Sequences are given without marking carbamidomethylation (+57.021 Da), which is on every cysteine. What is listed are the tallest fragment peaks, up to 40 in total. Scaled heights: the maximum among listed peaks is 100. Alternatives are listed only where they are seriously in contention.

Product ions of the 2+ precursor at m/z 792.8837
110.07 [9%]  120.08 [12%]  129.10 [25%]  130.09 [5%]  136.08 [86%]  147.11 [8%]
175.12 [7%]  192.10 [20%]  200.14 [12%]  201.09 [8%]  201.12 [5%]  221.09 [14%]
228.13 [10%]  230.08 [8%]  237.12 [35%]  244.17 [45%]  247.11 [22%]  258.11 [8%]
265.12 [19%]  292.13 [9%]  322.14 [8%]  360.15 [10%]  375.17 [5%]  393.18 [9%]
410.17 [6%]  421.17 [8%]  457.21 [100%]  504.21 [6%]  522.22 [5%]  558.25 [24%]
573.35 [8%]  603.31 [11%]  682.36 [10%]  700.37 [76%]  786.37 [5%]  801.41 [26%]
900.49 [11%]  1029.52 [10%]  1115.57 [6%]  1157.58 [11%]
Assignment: YTYGAEVTPPFDPK
Confidence in the match: almost certain
Modifications: none
Molecular formula: C75H105N15O23
Calculated mass: 1583.7508 Da
Backbone bonds with an ion: 9 of 13
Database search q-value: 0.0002
From protein: Uncharacterized protein (DPMN_176534, A0A9D4E731)
Location: 452-465
Species: Dreissena polymorpha
What each peak is:
F immonium: 120.08
y1-H2O: 129.10
y1-NH3: 130.09
Y immonium: 136.08
y1: 147.11
internal-AE: 201.09
internal-VT: 201.12
internal-YG: 221.09
a2: 237.12
y2: 244.17
b2-H2O: 247.11
internal-GAE: 258.11
b2: 265.12
internal-YGA: 292.13
internal-TYG: 322.14
internal-PFD: 360.15
internal-TYGA: 393.18
b3-H2O: 410.17
internal-YGAE: 421.17
internal-PPFD: 457.21
y5: 603.31
y6-H2O: 682.36
y6: 700.37
y7: 801.41
y8: 900.49
y9: 1029.52
y11: 1157.58

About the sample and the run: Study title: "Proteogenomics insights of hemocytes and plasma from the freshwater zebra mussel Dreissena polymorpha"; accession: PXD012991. This one is from Dreissena polymorpha. The digesting enzyme was trypsin. The instrument was Q Exactive.